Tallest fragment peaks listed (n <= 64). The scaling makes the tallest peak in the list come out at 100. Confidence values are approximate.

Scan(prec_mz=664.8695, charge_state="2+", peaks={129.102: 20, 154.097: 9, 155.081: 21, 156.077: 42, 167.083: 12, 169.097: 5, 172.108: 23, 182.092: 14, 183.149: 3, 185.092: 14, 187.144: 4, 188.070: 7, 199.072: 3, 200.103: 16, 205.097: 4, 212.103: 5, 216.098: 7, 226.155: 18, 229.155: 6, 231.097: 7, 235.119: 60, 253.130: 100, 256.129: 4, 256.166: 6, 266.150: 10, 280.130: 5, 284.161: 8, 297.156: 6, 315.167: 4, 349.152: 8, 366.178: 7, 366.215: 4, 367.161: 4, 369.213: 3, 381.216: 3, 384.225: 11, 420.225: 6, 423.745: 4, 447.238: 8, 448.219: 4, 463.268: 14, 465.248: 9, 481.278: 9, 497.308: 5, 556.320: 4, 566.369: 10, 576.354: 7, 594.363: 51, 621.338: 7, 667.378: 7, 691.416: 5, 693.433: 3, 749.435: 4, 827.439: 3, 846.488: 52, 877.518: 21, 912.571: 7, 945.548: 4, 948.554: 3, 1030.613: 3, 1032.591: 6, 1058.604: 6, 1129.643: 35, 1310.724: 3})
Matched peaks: 156.077 [y1 +H]; 253.130 [y2 +P]; 366.215 [y3 +I]; 463.268 [y4 +P]; 621.338 [y6 +SA]; 749.435 [y7 +K]; 846.488 [y8 +P]; 423.745 [y8^2+]; 945.548 [y9 +V]; 1032.591 [y10 +S]; 1129.643 [y11 +P]; 200.103 [b2 +QA]; 297.156 [b3 +P]; 235.119 [y2-H2O]; 556.320 [y11-H2O^2+]; 182.092 [b2-H2O]; 280.130 [b3-NH3]; 366.178 [b4-H2O]; 367.161 [b4-NH3]; 465.248 [b5-H2O]; 1058.604 [b11-H2O]; 172.108 [a2]; 167.083 [int PS-H2O]; 169.097 [int AP]; 185.092 [int PS]; 226.155 [int PK]; 256.129 [int APS]; 266.150 [int PSV-H2O]; 284.161 [int PSV]; 369.213 [int SAPI]; 381.216 [int PSVP]; 384.225 [int PKSA]; 481.278 [int PKSAP]; 594.363 [int PKSAPI]
Candidate: QAPSVPKSAPIPH
Assignment confidence: 0.99
Other contenders: -
Precursor mass error: -0.3 ppm; Intensity explained: 73%; Backbone bonds with an ion: 10 of 12; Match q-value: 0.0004; From protein: Dihydrolipoyllysine-residue acetyltransferase component of pyruvate dehydrogenase complex, mitochondrial (dlat-1, Q19749); Precursor neutral mass: 1327.724 Da; Stretches of unproven order: Q1-A2, S8-A9

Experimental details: This one is from Caenorhabditis elegans. Sample details: strain: syp-4::ha(ie29); gfp::cosa-1(meIs8); genotype: HA-tagged SYP-4, GFP-tagged COSA-1; material: meiotic nuclei from germline; time: young adult (48 hours after L1); medium: peptone-enriched nematode growth medium with E. coli OP50; treatment: bait: anti-HA antibody (SYP-4::HA); extract: anti-HA immunoprecipitation, in-gel digestion. The proteins were cleaved with chymotrypsin.